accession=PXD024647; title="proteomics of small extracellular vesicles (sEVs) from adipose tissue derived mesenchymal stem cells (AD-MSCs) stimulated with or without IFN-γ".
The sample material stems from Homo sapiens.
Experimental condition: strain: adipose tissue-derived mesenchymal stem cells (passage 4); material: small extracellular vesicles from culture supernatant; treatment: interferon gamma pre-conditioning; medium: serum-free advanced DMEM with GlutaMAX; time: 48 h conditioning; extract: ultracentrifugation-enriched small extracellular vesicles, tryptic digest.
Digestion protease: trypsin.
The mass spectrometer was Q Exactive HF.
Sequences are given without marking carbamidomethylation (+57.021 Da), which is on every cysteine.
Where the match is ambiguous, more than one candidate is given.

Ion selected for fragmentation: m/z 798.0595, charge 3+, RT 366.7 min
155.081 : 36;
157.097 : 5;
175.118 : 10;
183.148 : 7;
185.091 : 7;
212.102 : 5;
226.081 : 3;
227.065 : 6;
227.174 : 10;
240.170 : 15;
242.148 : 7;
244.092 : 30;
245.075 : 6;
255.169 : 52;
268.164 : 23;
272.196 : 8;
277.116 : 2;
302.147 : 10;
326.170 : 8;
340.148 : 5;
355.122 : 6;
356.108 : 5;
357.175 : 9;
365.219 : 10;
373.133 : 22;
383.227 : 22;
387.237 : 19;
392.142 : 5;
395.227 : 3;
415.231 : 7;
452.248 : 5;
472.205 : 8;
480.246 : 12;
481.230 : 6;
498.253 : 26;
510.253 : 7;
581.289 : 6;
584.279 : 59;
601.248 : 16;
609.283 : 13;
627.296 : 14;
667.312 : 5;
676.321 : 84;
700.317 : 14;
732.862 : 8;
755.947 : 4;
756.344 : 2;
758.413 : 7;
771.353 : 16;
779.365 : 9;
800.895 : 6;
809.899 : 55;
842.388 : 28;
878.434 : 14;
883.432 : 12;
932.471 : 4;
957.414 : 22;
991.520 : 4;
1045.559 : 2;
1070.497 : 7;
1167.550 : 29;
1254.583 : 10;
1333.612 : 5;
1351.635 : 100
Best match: [Formyl]-LLQDEFPGIPSPLDAAVECHR
Estimated probability: 85%
Mods: formylation on the N-terminus; Elemental formula: C105H162N28O34S; Theoretical neutral mass: 2391.1529 Da; Matched intensity: 88%; Cleavages seen: 17 of 20; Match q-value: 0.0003; Protein match: Hemopexin (HPX, P02790); Species: Homo sapiens; Measured neutral mass: 2391.157 Da
Ion assignments: 1351.635: y12; 676.321: y12++; 584.279: y10++; 809.899: y15++; 255.169: b2; 155.081: int PG; 244.092: int QD; 1167.550: y10; 842.388: y7; 498.253: b4; 268.164: int PGI; 373.133: int QDE; 383.227: b3; 957.414: y8; 601.248: y4; 771.353: y6; 700.317: y5; 627.296: b5; 609.283: b5-H2O; 883.432: y16++; 480.246: b4-H2O; 227.174: a2; 365.219: b3-H2O; 302.147: int FPG; 175.118: y1; 1254.583: y11; 357.175: int LQD; 326.170: int PLD; 732.862: y13++; 472.205: y3; 242.148: int LQ; 185.091: int PS; 415.231: int FPGI; 1070.497: y9; 510.253: int PSPLD; 227.065: int DE-H2O; 581.289: int PSPLDA; 481.230: b4-NH3; 355.122: int QDE-H2O; 245.075: int DE; 800.895: y15-H2O++; 667.312: y12-H2O++; 392.142: int DEF; 157.097: int PS-CO; 452.248: int PGIPS; 395.227: int IPSP; 277.116: int EF